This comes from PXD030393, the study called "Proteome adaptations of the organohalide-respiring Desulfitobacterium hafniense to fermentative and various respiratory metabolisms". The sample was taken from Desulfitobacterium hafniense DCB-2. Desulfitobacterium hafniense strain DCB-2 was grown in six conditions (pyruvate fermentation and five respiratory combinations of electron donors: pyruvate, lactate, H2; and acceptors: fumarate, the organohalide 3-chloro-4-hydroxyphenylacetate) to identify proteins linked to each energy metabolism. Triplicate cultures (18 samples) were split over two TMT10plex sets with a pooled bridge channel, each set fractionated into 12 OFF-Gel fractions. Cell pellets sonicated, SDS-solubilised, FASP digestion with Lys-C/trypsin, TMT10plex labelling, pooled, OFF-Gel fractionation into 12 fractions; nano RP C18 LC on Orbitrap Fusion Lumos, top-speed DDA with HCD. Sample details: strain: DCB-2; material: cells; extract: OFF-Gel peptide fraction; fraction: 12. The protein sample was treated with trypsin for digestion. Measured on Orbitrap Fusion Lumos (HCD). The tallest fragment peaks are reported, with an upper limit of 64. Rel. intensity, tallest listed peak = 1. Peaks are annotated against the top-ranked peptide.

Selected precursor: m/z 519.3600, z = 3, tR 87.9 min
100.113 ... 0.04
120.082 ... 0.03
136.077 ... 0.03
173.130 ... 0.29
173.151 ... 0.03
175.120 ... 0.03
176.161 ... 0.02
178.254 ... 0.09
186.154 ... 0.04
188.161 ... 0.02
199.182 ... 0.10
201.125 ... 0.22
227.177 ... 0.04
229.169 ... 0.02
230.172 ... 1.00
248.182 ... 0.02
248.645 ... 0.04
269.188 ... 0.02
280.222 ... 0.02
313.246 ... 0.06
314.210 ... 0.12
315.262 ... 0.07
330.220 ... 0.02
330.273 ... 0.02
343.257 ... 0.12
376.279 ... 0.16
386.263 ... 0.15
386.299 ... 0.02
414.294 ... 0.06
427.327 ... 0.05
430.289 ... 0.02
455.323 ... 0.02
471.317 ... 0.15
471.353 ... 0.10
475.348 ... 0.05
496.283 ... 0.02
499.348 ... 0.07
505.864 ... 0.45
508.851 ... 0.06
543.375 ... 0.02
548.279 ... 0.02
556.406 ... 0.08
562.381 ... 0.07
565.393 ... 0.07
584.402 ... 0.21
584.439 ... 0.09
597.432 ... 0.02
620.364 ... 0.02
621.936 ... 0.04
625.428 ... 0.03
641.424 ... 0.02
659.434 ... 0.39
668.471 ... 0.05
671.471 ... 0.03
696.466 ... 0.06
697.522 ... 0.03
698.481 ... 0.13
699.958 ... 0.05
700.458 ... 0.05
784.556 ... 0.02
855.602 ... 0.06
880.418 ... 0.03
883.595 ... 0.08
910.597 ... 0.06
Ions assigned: {"173.130": "a2", "201.125": "b2", "230.172": "cleaved tag", "314.210": "b3", "330.220": "y4^2+", "376.279": "y1", "475.348": "y2", "508.851": "y5^2+", "562.381": "y3", "565.393": "y6^2+", "584.439": "ILK(tmt) internal", "621.936": "y7^2+", "641.424": "y4-H2O", "659.434": "y4", "697.522": "LILK(tmt) internal"}
Match: SLLILK(tmt)PSVK(tmt)
Confidence: 0.99
Modifications: a TMT 6/10/11-plex tag on K6 and a TMT 6/10/11-plex tag on K10 | Formula: C68[13C]8H136N14[15N]2O17 | Monoisotopic mass: 1555.0478 Da | Precursor error: +6.6 ppm | Explained intensity: 47% | Protein: Large ribosomal subunit protein uL3 (rplC, Q250N2) | Residues: 201-210 | Protein's organism: Desulfitobacterium hafniense | Precursor neutral mass: 1555.058 Da | Stretches of unproven order: S1-L2